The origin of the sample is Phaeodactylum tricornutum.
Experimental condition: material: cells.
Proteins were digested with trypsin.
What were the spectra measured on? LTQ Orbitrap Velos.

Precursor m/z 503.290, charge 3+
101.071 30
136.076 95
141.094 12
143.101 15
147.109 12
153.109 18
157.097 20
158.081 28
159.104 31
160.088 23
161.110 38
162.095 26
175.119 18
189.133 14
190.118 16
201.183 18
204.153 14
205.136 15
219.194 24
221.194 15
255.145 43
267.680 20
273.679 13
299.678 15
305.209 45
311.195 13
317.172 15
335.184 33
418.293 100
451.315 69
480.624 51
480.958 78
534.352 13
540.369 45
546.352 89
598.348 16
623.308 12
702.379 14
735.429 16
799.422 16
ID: [iTRAQ8plex]-IQYGGSM[Oxidation]K[iTRAQ8plex], 0.90
Calculated monoisotopic mass: 1506.8326 Da
Cleavages seen: 5 of 7
Protein: Triosephosphate isomerase (PTTT1_LOCUS40567, A0A8J9T2Y1)
Position in protein: 225-232
Taxon: Phaeodactylum tricornutum
Neutral mass: 1506.848 Da
Matched peaks: 451.315 = y1, 598.348 = y2, 299.678 = y2^2, 799.422 = y5, 418.293 = b1, 546.352 = b2, 534.352 = y2-64, 267.680 = y2-64^2, 735.429 = y5-64, 101.071 = imm Q, 136.076 = imm Y, 305.209 = intact tag